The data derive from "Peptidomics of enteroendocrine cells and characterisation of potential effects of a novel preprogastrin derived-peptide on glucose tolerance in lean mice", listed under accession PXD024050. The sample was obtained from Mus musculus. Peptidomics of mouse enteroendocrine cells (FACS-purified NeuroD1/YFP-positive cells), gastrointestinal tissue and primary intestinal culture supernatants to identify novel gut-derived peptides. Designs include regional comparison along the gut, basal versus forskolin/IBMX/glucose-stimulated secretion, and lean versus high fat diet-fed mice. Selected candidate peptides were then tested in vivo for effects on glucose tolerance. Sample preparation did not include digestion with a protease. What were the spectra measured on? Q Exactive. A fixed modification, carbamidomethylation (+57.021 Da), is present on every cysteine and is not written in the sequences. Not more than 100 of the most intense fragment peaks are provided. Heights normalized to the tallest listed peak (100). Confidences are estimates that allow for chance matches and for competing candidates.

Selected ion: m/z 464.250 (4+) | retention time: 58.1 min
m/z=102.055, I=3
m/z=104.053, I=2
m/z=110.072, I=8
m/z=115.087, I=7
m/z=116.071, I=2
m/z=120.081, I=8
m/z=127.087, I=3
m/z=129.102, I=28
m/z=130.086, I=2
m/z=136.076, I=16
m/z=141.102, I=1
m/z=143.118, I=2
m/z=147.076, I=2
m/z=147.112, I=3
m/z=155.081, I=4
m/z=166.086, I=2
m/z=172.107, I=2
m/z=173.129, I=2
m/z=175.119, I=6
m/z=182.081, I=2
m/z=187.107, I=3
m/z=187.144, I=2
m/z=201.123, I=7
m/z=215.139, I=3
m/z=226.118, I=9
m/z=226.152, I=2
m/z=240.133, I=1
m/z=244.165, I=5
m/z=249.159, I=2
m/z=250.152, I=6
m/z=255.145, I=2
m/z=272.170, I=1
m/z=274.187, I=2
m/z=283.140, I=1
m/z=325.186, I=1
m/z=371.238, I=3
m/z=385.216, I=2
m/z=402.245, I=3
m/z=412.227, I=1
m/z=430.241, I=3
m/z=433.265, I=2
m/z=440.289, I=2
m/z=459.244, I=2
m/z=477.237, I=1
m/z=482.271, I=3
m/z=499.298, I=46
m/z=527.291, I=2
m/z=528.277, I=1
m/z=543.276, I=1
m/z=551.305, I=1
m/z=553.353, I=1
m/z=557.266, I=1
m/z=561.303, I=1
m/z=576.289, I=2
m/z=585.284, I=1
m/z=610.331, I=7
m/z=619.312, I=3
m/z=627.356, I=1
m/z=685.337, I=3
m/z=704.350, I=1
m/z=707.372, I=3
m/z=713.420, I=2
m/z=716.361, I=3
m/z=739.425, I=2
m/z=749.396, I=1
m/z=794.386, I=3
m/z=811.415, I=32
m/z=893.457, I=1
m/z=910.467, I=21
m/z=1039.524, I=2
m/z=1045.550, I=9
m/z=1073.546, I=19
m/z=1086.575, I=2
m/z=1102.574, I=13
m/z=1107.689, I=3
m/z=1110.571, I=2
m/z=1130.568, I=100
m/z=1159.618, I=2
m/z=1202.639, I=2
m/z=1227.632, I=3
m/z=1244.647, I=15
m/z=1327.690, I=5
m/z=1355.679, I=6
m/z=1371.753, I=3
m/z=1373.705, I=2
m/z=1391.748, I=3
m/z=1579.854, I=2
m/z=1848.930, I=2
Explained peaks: y1+ +R = 175.119; y2+ +V = 274.187; y3+ +Q = 402.245; y4+ +P = 499.298; y4++ = 250.152; y5+ +Q = 627.356; b4+ = 412.227; b7+ +RQD = 811.415; b9+ +VY = 1073.546; b10+ +G = 1130.568; b11+ +P = 1227.632; b12+ +Q = 1355.679; y3-NH3+ = 385.216; y4-NH3+ = 482.271; y5-NH3+ = 610.331; b5-NH3+ = 551.305; b7-NH3+ = 794.386; b8-NH3+ = 893.457; b9-H2O++ = 528.277; a9+ = 1045.550; a10+ = 1102.574; a12+ = 1327.690; internal GP-CO = 127.087; internal GP = 155.081; internal PQ = 226.118; internal GPQ = 283.140; internal PQV = 325.186; Y immonium = 136.076
Match: RAPSRQDVYGPQPQVR - high
Explained intensity: 60%; Cleavages seen: 9 of 15; Observed mass: 1852.971 Da